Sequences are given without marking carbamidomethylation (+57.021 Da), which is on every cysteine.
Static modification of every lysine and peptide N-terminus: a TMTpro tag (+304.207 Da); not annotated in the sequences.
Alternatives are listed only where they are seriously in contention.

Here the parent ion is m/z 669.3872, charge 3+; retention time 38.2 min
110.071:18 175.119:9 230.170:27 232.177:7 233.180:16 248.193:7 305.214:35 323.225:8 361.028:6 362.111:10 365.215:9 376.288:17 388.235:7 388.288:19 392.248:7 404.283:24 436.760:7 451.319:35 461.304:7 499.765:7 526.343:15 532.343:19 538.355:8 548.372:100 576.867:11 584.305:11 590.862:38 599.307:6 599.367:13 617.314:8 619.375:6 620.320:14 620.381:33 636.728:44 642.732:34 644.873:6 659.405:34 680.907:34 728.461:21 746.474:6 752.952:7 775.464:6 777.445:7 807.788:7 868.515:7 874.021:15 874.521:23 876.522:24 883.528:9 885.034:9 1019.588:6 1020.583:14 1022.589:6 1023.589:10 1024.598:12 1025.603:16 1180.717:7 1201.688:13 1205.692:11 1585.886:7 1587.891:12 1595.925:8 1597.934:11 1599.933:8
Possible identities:
1. VQSKEPT[+79.9663]PK (confidence 0.99)
Molecular formula: C68[13C]21H152N15[15N]6O27P | Explained intensity: 44% | Species: Homo sapiens | Observed mass: 2005.140 Da | Order not fixed by the main ion series: P6-T7
Identified fragments:
mz,ion
305.214,tag ion
376.288,a1
404.283,b1
451.319,y1
526.343,b4++
532.343,b2
548.372,y2
590.862,b5++
619.375,b3
636.728,precursor-H3PO4+++
659.405,internal KEP
680.907,b7-H3PO4++
728.461,y4-H3PO4
752.952,y8-H3PO4++
777.445,internal QSKE
1180.717,b5

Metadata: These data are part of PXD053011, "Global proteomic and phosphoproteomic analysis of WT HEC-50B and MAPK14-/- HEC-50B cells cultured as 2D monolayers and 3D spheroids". The specimen is from Homo sapiens. Experimental condition: strain: HEC-50B; material: cells; time: 12 days culture; extract: phosphopeptides (Fe-NTA enrichment); mixed conditions: wild type and MAPK14 knockout, 2D monolayer and 3D spheroid; fraction: 1. Proteolytic enzyme: trypsin. How were the spectra acquired? On Orbitrap Exploris 480, using HCD.